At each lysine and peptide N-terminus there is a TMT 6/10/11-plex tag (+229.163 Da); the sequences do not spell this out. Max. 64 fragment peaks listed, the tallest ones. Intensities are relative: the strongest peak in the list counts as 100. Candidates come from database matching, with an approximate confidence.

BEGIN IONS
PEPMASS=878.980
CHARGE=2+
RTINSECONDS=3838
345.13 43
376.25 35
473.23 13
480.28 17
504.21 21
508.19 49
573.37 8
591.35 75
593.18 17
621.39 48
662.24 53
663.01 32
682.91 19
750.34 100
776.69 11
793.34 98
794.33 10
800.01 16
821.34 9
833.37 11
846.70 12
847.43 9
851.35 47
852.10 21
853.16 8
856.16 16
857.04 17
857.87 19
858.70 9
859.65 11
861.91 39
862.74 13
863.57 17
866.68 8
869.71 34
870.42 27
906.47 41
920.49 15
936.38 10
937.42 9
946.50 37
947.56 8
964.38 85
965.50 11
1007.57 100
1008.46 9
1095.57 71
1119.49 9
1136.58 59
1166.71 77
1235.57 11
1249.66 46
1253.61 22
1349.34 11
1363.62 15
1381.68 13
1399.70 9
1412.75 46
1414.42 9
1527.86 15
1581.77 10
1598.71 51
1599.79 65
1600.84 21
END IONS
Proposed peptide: DYLETLMASQK 0.99
Elemental formula: C72[13C]8H131N15[15N]2O24S | Explained intensity: 71% | Bonds covered: 10 of 10 | Species: Homo sapiens
Interpreted peaks: [(376.25, "y1"), (591.35, "y3"), (662.24, "y4"), (793.34, "y5"), (906.47, "y6"), (1007.57, "y7"), (1136.58, "y8"), (1249.66, "y9"), (1412.75, "y10"), (345.13, "b1"), (508.19, "b2"), (621.39, "b3"), (750.34, "b4"), (851.35, "b5"), (964.38, "b6"), (1095.57, "b7"), (1166.71, "b8"), (1253.61, "b9"), (1381.68, "b10"), (573.37, "y3-H2O"), (1119.49, "y8-NH3"), (833.37, "b5-H2O"), (946.50, "b6-H2O"), (1235.57, "b9-H2O"), (1363.62, "b10-H2O"), (480.28, "a2"), (593.18, "a3"), (504.21, "y2 or y7++"), (869.71, "parent-H2O++"), (794.33, "y5 isotope"), (947.56, "b6-H2O isotope"), (965.50, "b6 isotope"), (1008.46, "y7 isotope")]

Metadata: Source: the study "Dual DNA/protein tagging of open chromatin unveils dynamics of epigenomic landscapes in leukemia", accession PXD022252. This sample is of Homo sapiens origin. The sample: material: nuclear lysate; extract: streptavidin enrichment of biotin-tagged chromatin proteins. Enzyme: trypsin. Run on LTQ Orbitrap, fragmented with CID. Low-resolution MS/MS; allow 0.5 m/z on fragment masses.